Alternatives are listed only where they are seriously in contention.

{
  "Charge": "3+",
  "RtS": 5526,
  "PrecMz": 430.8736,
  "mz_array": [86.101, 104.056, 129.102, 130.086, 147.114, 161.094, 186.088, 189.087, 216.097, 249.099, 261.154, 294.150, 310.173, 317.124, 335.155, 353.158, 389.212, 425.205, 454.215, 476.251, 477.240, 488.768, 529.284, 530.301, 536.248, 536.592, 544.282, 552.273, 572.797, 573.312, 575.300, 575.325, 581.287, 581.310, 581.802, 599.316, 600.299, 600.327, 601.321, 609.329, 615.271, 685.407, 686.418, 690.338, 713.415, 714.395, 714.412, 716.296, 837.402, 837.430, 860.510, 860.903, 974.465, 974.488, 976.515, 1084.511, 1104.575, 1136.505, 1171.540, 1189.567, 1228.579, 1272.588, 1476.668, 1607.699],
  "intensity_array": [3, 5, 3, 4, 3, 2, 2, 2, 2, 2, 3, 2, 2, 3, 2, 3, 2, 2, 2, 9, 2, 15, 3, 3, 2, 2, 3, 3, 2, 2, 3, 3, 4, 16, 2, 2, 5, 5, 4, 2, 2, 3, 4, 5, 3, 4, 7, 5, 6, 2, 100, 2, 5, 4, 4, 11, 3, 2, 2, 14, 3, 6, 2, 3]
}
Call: TSQHFDVSQNK
Confidence: confident
Molecular formula: C54H83N17O20; Calculated monoisotopic mass: 1289.6000 Da; Precursor error: -0.8 ppm; Intensity explained: 25%; Bonds covered: 10 of 10; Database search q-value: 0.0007; Protein: Tol-Pal system protein TolB (tolB, O25751); Position in protein: 59-69; Protein's organism: Helicobacter pylori; Stretches of unproven order: none
What each peak is:
mz,ion
147.114,y1
261.154,y2
389.212,y3
476.251,y4
575.325,y5
690.338,y6
837.402,y7
974.465,y8
1189.567,y10
189.087,b2
716.296,b6
129.102,y1-H2O
130.086,y1-NH3
1084.511,y9-H2O
1171.540,y10-H2O
161.094,a2
425.205,parent-NH3^3+
353.158,internal SQH

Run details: Conditions of this sample: organism: Helicobacter pylori. Enzymatic digestion was performed using trypsin.